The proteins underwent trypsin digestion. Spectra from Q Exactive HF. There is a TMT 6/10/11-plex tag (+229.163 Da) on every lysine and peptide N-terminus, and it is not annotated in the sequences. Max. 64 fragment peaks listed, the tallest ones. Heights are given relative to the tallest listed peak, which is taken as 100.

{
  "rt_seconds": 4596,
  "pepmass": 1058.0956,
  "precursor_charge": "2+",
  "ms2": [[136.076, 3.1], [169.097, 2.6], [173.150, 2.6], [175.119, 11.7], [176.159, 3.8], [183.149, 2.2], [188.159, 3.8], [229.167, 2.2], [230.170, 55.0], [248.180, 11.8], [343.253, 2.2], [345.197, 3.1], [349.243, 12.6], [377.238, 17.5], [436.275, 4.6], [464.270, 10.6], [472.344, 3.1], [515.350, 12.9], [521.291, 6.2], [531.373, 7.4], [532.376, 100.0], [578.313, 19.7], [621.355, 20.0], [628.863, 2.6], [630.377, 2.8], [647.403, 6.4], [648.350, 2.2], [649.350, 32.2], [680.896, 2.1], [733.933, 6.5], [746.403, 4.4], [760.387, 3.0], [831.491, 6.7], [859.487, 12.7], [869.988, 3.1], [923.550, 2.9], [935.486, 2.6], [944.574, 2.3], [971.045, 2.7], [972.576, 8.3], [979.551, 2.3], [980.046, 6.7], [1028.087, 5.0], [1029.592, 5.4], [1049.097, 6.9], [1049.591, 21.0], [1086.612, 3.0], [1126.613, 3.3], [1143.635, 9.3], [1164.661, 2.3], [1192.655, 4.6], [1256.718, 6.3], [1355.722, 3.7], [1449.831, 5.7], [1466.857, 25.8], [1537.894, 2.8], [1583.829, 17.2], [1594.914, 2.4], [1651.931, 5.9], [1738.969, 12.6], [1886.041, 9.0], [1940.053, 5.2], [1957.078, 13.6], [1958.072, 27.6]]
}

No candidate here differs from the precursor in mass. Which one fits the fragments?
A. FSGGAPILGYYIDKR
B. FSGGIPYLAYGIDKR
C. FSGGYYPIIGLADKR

Option: A; peptide: FSGGAPILGYYIDKR. Matched b and y ions by option: 28 for A, 15 for B and 14 for C.

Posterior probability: 0.99
Annotated peaks: 175.119 = y1 +R, 532.376 = y2 +K, 647.403 = y3 +D, 923.550 = y5 +YI, 1086.612 = y6 +Y, 1143.635 = y7 +G, 1256.718 = y8 +L, 628.863 = y8^2, 1466.857 = y10 +PI, 733.933 = y10^2, 1537.894 = y11 +A, 1594.914 = y12 +G, 1651.931 = y13 +G, 1738.969 = y14 +S, 869.988 = y14^2, 377.238 = b1 +F, 464.270 = b2 +S, 521.291 = b3 +G, 578.313 = b4 +G, 649.350 = b5 +A, 746.403 = b6 +P, 859.487 = b7 +I, 972.576 = b8 +L, 1029.592 = b9 +G, 1192.655 = b10 +Y, 1355.722 = b11 +Y, 1583.829 = b13 +ID, 971.045 = b14^2 +K, 515.350 = y2-NH3, 630.377 = y3-NH3, 1126.613 = y7-NH3, 1449.831 = y10-NH3, 349.243 = a1, 436.275 = a2, 621.355 = a5, 831.491 = a7, 944.574 = a8, 1164.661 = a10, 1049.097 = p-H2O^2, 1049.591 = p-NH3^2, 169.097 = AP internal, 136.076 = imm(Y), 230.170 = intact tag